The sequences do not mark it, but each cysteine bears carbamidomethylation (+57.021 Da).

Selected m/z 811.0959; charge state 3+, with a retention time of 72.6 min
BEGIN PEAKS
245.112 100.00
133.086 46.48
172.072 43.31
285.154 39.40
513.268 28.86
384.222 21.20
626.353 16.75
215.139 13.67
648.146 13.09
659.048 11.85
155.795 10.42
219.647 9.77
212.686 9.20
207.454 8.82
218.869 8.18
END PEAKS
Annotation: 245.112 is y2, 172.072 is b1, 285.154 is b2, 384.222 is b3, 513.268 is b4, 626.353 is b5, 215.139 is LT internal
Best candidate: [Carbamyl]-QIVEILTAYASAVGIGTTQVQPE
Confidence: 40%
Other possibilities: -

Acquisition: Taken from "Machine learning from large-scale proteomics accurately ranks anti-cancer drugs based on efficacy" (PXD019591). Source species: Homo sapiens. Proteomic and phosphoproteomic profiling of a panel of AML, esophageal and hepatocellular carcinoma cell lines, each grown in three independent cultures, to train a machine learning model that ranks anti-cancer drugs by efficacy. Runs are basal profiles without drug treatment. Conditions of this sample: material: cancer cell line. Enzymatic digestion was performed using trypsin. MS instrument: Q Exactive Plus.